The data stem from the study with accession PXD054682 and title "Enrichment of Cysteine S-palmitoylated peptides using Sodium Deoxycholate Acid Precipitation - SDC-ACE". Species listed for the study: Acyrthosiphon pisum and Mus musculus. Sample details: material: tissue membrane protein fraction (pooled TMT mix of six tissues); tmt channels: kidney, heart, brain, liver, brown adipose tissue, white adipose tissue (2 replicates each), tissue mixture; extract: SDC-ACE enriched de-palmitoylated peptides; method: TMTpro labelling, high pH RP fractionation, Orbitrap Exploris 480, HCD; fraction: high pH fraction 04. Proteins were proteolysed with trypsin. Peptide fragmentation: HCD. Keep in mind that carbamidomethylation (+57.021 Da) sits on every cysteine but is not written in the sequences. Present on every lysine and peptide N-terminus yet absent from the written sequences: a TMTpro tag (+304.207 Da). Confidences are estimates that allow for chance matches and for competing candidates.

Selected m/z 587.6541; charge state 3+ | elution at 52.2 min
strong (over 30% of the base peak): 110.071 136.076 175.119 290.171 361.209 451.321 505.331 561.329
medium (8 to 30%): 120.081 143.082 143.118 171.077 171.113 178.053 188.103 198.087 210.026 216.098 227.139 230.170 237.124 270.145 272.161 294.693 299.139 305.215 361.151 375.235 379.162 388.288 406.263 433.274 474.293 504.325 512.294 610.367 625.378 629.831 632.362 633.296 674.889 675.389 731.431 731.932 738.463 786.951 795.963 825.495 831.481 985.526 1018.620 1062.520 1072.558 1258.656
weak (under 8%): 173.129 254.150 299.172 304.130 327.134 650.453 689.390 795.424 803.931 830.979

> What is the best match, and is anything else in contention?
{"QQQSCSIIHSLR": "99%"}

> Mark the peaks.
110.071 imm(H) | 175.119 y1 | 305.215 tag ion | 361.151 internal CSI | 375.235 y3 | 433.274 b1 | 512.294 y4 | 561.329 b2 | 625.378 y5 | 689.390 b3 | 738.463 y6 | 825.495 y7 | 985.526 y8 | 1072.558 y9

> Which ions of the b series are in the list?
b1, b2 and b3.

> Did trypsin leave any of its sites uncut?
There are none.

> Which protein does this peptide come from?
Sodium leak channel NALCN (Nalcn, Q8BXR5, Mus musculus), residues 1587 to 1598.

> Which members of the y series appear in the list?
y1, y3, y4, y5, y6, y7, y8 and y9.